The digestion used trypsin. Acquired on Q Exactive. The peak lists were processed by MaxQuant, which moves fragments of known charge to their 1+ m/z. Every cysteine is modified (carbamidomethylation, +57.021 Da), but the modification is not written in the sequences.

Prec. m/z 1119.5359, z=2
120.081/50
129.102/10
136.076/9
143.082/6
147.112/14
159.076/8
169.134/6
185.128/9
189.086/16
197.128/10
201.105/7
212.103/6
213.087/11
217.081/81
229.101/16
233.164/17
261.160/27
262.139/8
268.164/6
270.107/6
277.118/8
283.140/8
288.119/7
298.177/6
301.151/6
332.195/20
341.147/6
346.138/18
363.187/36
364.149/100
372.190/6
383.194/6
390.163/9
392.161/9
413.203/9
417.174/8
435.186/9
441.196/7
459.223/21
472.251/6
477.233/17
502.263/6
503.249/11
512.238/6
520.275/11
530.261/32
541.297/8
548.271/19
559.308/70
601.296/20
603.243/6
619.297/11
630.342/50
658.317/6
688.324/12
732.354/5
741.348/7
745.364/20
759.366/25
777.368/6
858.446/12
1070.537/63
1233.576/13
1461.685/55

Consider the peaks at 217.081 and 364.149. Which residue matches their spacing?
Spacing 147.068 -> phenylalanine (F), residue mass 147.068.

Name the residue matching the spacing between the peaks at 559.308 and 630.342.
gap=71.034; residue=alanine (A); residue mass=71.037

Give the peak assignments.
147.112 is y1 +K | 262.139 is y2 +D | 363.187 is y3 +T | 559.308 is y5 +PV | 630.342 is y6 +A | 745.364 is y7 +D | 858.446 is y8 +I | 1070.537 is y10 +PD | 1461.685 is y13 +PMY | 217.081 is b2 +SE | 364.149 is b3 +F | 477.233 is b4 +L | 548.271 is b5 +A | 619.297 is b6 +A | 777.368 is b8 +GT | 129.102 is y1-H2O | 541.297 is y5-H2O | 346.138 is b3-H2O | 459.223 is b4-H2O | 530.261 is b5-H2O | 601.296 is b6-H2O | 658.317 is b7-H2O | 759.366 is b8-H2O | 189.086 is a2 | 520.275 is a5 | 143.082 is int. AA | 159.076 is int. GT | 169.134 is int. PV-CO | 185.128 is int. LA | 197.128 is int. PV | 201.105 is int. PM-CO | 213.087 is int. PD | 229.101 is int. PM | 233.164 is int. FL-CO | 261.160 is int. FL | 268.164 is int. APV | 277.118 is int. EF | 298.177 is int. PVT | 301.151 is int. AAGT | 332.195 is int. FLA | 383.194 is int. DAPV | 392.161 is int. PMY | 413.203 is int. PVTD | 441.196 is int. PDID | 120.081 is imm. F | 136.076 is imm. Y

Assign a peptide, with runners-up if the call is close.
SEFLAAGTPMYPDIDAPVTDK, 0.99